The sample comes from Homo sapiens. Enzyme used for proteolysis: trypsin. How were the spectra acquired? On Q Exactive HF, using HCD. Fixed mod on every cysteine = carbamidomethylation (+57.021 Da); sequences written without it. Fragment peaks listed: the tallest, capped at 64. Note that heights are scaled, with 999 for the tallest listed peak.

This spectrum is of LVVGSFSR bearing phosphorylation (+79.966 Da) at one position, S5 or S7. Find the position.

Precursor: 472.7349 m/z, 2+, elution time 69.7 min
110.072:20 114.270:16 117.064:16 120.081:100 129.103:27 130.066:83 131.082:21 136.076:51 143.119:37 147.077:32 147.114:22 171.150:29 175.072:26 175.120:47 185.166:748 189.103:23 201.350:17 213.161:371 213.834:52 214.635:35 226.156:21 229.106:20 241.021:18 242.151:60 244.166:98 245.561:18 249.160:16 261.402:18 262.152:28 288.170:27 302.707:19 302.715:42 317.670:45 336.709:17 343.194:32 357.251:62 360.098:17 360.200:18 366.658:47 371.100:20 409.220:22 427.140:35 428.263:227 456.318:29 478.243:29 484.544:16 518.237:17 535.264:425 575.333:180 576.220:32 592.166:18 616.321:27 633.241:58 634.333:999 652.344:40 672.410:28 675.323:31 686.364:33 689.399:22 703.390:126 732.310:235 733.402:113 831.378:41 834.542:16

The observation of y2 at 262.152 and y3 at 409.220 is consistent with S5 and inconsistent with S7. With the modification at S5, the peptide reads LVVGS[Phospho]FSR.

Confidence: almost certain, 99%
Annotation:
y6-H3PO4	634.333
a2	185.166
y5-H3PO4	535.264
b2	213.161
y6	732.310
y7-H3PO4	733.402
F immonium	120.081
y5	633.241
y6(2+)	366.658
y1	175.120
y6-H3PO4(2+)	317.670
y7	831.378
y4	576.220
y4-H3PO4	478.243
y2	262.152
y3	409.220
b5-H2O	518.237